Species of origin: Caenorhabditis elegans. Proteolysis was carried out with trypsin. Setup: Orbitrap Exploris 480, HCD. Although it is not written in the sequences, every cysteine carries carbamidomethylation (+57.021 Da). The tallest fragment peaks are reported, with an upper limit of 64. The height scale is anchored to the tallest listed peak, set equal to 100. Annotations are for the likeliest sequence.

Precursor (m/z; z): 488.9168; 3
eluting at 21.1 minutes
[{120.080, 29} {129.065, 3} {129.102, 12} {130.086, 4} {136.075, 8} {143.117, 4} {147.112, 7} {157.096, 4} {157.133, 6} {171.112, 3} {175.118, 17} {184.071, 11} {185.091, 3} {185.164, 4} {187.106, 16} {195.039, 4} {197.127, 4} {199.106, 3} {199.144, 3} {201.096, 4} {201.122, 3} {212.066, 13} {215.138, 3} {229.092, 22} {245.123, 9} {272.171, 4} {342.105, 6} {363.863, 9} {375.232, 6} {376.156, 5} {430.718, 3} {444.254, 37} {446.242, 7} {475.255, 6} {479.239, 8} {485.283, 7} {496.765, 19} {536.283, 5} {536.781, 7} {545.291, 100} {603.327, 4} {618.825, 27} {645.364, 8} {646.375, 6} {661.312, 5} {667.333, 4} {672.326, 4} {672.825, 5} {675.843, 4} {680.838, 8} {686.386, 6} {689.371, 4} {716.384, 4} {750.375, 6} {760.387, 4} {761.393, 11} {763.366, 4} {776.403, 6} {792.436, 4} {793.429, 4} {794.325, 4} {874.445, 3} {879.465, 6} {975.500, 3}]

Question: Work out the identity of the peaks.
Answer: y1 +R = 175.118, y2 +P = 272.171, y7^2 = 446.242, y8^2 +T = 496.765, y9^2 +P = 545.291, y9^3 = 363.863, y10^2 +F = 618.825, y11^2 +N = 675.843, b2 +NN = 229.092, b3 +F = 376.156, y7-NH3 = 874.445, y8-NH3 = 975.500, y9-H2O^2 = 536.283, y9-NH3^2 = 536.781, y11-NH3^2 = 667.333, b2-NH3 = 212.066, a2 = 201.096, internal PT-CO = 171.112, internal PT = 199.106, imm(F) = 120.080, imm(Y) = 136.075

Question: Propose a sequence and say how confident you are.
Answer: NNFPTYATQRPR
Estimated confidence: high, 99%